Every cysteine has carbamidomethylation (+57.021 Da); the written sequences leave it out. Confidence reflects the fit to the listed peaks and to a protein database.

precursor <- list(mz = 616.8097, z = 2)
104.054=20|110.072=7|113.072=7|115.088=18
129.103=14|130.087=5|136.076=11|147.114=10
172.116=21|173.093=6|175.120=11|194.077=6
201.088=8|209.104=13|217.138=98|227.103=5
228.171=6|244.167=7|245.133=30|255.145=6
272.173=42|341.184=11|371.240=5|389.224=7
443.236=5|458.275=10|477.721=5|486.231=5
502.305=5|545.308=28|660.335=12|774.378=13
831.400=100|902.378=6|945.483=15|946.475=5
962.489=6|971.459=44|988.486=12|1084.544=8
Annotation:
m/z 831.400: y8
m/z 217.138: a2
m/z 971.459: y9-NH3
m/z 272.173: y2
m/z 245.133: b2
m/z 545.308: y5
m/z 104.054: immonium M
m/z 774.378: y7
m/z 988.486: y9
m/z 660.335: y6
m/z 175.120: y1
m/z 458.275: y4
m/z 1084.544: y10-NH3
m/z 255.145: y2-NH3
m/z 371.240: y3
m/z 486.231: y9-NH3^2+
Match: MLR[Deamidated]GNDSSVPR (0.99)
PTMs: citrullination on R3
Chemical formula: C49H85N17O18S
Theoretical neutral mass: 1231.5979 Da
Precursor error: +5.6 ppm
Backbone bonds with an ion: 9 of 10
Protein match: Sec1 family domain-containing protein 1 (SCFD1, Q8WVM8)
Location: 573-583
Organism: Homo sapiens
Stretches of unproven order: M1-L2

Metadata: Source organism: Homo sapiens. Conditions of this sample: material: saliva; clinical group: healthy. Proteins were proteolysed with trypsin. For these spectra the fragmentation method was HCD.